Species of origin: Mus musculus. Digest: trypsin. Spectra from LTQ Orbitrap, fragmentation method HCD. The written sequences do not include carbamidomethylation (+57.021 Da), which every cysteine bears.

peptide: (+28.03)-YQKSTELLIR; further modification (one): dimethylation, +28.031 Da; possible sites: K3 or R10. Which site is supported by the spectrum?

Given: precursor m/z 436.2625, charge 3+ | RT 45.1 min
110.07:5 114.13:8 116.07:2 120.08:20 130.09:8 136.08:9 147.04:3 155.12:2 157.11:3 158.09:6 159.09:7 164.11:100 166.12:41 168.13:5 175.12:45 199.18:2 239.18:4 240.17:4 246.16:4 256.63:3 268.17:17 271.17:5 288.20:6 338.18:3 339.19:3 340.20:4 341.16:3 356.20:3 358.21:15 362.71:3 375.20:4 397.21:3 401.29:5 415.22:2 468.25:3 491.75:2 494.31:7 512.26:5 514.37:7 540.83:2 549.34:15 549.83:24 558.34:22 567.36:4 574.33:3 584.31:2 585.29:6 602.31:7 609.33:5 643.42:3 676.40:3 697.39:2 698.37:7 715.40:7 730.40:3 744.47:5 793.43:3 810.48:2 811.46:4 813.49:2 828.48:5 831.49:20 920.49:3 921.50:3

The ion evidence from y1 at 175.12, y4 at 514.37 and y7 at 831.49 matches a modified K3 and not a modification on R10. The answer is K3, corresponding to (+28.03)-YQK(+28.03)STELLIR.

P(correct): 90%
Marked peaks: y1 (175.12), y2 (288.20), y3 (401.29), y4 (514.37), y5 (643.42), y6 (744.47), y7 (831.49), y8(2+) (494.31), y9(2+) (558.34), b6(2+) (397.21), y1-H2O (157.11), y1-NH3 (158.09), y2-NH3 (271.17), y7-H2O (813.49), y9-H2O(2+) (549.34), y9-NH3(2+) (549.83), a1 (164.11), imm. Y (136.08)